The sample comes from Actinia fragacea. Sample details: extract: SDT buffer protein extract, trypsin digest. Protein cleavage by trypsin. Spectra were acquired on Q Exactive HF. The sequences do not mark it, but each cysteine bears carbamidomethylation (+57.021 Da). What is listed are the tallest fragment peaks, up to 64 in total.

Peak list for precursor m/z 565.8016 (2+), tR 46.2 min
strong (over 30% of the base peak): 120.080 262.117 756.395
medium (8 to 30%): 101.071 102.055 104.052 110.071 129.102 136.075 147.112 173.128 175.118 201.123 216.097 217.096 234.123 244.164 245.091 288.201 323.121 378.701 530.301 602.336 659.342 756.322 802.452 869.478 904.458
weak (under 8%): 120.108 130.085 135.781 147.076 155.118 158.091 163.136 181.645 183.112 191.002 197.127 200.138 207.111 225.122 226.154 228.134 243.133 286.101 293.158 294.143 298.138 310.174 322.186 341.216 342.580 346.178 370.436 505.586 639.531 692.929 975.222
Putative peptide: FNLPEAINGR, probability 99%
Modified residues: none
Formula: C50H79N15O15
Monoisotopic mass: 1129.5880 Da
Matched intensity: 48%
Cleavages seen: 6 of 9
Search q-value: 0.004
Protein match: Uncharacterized protein LOC116301275 (LOC116301275, A0A6P8IHZ5)
Neutral mass: 1129.589 Da
Residues the ladder does not order: F1-N2, A6-I7, N8-G9
Identified fragments:
102.055  imm(E)
120.080  imm(F)
158.091  y1-NH3
175.118  y1
200.138  internal NL-CO
228.134  internal NL
234.123  a2
245.091  b2-NH3
262.117  b2
298.138  internal PEA
346.178  y3
378.701  y7(2+)
530.301  y5
659.342  y6
756.395  y7
869.478  y8